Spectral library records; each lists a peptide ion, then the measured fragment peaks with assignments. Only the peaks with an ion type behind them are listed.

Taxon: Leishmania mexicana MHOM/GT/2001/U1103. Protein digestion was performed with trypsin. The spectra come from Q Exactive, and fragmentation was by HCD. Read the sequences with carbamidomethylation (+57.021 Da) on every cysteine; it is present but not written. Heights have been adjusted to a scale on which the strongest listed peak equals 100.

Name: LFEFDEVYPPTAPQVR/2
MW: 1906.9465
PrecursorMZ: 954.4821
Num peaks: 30
226.118 5 internal PQ
229.118 3 internal EV
233.165 19 a2+
245.076 10 internal DE
249.123 5 internal FE-CO
259.108 3 internal FE-H2O
261.160 15 b2+
277.119 13 internal FE
325.187 3 internal PQV
344.145 7 internal DEV
367.198 4 internal PPTA
374.135 6 internal EFD-H2O
390.202 8 b3+
392.144 10 internal EFD
424.185 2 internal FEF
482.272 8 y4-NH3+
491.214 3 internal FDEV
499.299 12 y4+
521.192 4 internal EFDE
539.213 4 internal FEFD
570.336 5 y5+
768.436 9 y7+
848.465 14 y8-NH3+
865.488 100 y8+
1011.534 2 y9-NH3+
1028.552 39 y9+
1127.622 11 y10+
1256.668 7 y11+
1371.696 8 y12+
1518.755 3 y13+
Conf.: almost certain, 99%

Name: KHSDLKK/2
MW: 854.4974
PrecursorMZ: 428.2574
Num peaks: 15
249.135 16 b2-NH3+
266.161 17 b2+
275.207 18 y2+
322.116 11 internal HSD-H2O
340.126 85 internal HSD
355.205 13 b6++
364.208 17 y6++
388.291 15 y3+
453.209 46 internal HSDL
468.217 19 b4+
553.308 12 a5+
581.302 42 b5+
590.349 62 y5+
709.401 15 b6+
727.410 100 y6+
Conf.: almost certain, 99%

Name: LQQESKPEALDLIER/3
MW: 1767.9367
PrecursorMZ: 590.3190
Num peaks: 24
198.124 4 internal SK-H2O
199.108 7 internal PE-CO
216.134 16 internal SK
225.123 9 b2-NH3+
227.102 8 internal PE
230.113 4 internal QE-CO
240.098 15 internal QE-H2O
242.149 15 b2+
258.108 6 internal QE
287.135 4 y2-NH3+
298.139 9 internal PEA
304.161 5 y2+
417.244 9 y3+
526.250 7 internal PEALD
528.290 4 y9++
530.329 34 y4+
645.356 24 y5+
755.890 4 y13-NH3++
758.440 13 y6+
829.477 22 y7+
958.521 12 y8+
1055.572 100 y9+
1183.668 5 y10+
1270.701 8 y11+
Conf.: almost certain, 99%

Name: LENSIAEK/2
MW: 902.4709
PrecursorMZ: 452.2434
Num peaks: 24
201.086 14 internal AE
201.123 11 internal SI
202.082 24 internal NS
215.139 100 a2+
226.082 8 internal EN-H2O
243.134 27 b2+
244.092 7 internal EN
258.144 31 y2-H2O+
272.160 7 internal SIA
276.155 27 y2+
297.155 17 internal NSI-H2O
313.114 22 internal ENS-H2O
315.166 34 internal NSI
331.125 15 internal ENS
347.192 82 y3+
386.202 13 internal NSIA
426.198 18 b4-H2O+
460.277 20 y4+
547.308 23 y5+
644.324 14 y6-NH3+
661.351 55 y6+
772.380 14 y7-H2O+
773.371 11 y7-NH3+
790.392 35 y7+
Conf.: almost certain, 99%